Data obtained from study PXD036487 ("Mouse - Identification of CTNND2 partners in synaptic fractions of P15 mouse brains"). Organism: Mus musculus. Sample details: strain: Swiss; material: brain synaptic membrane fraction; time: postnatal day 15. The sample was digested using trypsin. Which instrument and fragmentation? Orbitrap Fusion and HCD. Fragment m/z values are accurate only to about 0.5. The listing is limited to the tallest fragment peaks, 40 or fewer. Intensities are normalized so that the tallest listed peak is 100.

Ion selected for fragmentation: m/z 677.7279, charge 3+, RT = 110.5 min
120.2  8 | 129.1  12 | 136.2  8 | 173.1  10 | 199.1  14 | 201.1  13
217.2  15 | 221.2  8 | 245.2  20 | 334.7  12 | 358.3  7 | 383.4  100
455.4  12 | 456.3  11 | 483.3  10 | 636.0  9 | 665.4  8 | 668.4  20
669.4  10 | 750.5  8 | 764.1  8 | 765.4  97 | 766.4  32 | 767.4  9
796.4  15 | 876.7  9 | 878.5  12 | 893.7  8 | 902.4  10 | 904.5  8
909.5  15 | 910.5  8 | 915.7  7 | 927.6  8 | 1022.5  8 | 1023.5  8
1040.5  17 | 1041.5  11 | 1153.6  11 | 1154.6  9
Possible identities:
1) LMIPNTGISLLIPPDAIPR - 99%
Chemical formula: C93H159N23O25S
Error: +1.0 ppm
Share of listed intensity explained: 70%
Cleavages seen: 8 of 18
Protein: Netrin receptor UNC5A (Unc5a, Q8K1S4)
Taxon: Mus musculus
Neutral mass: 2030.162 Da
Peak identities: y7²⁺ 383.4, y7 765.4, y7 isotope 766.4, y6 668.4, b2 245.2, b10 1040.5, a2 217.2, b9-H2O 909.5, b9-H2O²⁺ or b4 455.4, y8 878.5, y6²⁺ 334.7, y4 456.3, b11 1153.6, b10 isotope 1041.5, y6 isotope 669.4, b11 isotope 1154.6, b10-H2O 1022.5, b9 927.6, b9-H2O isotope 910.5, b3 358.3